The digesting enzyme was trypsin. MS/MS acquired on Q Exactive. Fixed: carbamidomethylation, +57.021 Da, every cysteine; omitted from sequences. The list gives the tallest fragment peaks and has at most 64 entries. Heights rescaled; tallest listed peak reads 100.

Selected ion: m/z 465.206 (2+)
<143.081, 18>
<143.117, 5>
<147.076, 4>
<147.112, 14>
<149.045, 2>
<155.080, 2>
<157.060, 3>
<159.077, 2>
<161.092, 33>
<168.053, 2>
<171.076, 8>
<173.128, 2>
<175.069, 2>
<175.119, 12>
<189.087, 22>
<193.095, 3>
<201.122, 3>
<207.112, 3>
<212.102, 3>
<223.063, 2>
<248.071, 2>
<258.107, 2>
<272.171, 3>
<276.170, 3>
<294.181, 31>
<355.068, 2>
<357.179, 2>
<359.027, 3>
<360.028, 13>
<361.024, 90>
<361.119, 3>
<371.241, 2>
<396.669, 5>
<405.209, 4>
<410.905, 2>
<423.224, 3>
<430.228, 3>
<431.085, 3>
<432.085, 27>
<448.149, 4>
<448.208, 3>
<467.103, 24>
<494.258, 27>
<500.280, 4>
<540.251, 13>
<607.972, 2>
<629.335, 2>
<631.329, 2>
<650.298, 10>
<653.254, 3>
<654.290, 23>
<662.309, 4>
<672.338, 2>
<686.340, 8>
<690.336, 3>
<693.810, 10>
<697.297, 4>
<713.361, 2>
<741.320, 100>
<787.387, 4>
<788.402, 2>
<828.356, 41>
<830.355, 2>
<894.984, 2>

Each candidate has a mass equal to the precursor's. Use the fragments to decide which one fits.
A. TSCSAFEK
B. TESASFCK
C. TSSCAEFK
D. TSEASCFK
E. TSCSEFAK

C, that is, TSSCAEFK. Count the b and y ions that match: 6 for A, 2 for B, 8 for C, 5 for D and 5 for E.

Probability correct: 99%
Matched peaks:
147.08 int(SS-CO)
147.11 y_1
157.06 int(SS-H2O)
161.09 a_2
171.08 b_2-H2O
175.07 int(SS)
189.09 b_2
248.07 int(SC)
258.11 b_3-H2O
276.17 y_2-H2O
294.18 y_2
361.12 int(CAE)
405.21 y_3-H2O
423.22 y_3
448.15 int(SCAE)
494.26 y_4
654.29 y_5
741.32 y_6
828.36 y_7